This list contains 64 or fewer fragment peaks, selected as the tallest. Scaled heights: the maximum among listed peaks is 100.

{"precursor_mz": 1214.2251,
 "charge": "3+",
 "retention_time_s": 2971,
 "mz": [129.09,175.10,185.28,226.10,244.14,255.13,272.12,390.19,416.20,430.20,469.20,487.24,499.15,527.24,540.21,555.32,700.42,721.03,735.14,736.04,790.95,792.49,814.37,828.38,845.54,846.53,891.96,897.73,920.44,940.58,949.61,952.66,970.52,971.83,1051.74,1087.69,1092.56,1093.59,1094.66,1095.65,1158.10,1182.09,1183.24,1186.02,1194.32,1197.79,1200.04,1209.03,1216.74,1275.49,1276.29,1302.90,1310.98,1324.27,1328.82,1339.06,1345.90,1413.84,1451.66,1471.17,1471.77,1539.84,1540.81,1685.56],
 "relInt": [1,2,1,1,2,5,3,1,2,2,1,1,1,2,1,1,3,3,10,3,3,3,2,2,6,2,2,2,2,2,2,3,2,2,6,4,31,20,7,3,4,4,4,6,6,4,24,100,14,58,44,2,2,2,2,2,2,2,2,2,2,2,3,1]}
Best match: GPANGFRGGYDGYRPSFSNTPNSGYTQSQFSAPR
Chance of being right: 0.90
Modified residues: none
Molecular formula: C159H226N48O52
Theoretical neutral mass: 3639.6516 Da
Intensity explained: 33%
Backbone bonds with an ion: 9 of 33
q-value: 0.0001
From protein: Caprin-1 (CAPRIN1, Q14444)
Location: 627-660
Taxon: Homo sapiens
Measured neutral mass: 3639.653 Da
Residues the ladder does not order: G1-R7, Y10-D11, G12-R14, P15-T20, P21-N22, S23-Y25, T26-Q27, S28-A32, P33-R34
Peaks accounted for:
- y2+, 272.12
- y7+, 792.49
- y12+, 1328.82
- y14+, 1539.84
- y23++, 1275.49
- y27++, 1471.17
- b7+, 700.42
- b9+, 814.37
- b11+, 1092.56
- b14++, 735.14
- b20++, 1051.74
- b25++, 1310.98
- y2-NH3+, 255.13
- b11+ iso1, 1093.59

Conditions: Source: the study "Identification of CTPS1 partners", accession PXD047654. The sample under study is from Homo sapiens. Proteolysis: trypsin. Tandem mass spectra were obtained on Orbitrap Fusion by means of HCD fragmentation. MS2 resolution: low (0.5 m/z tolerance).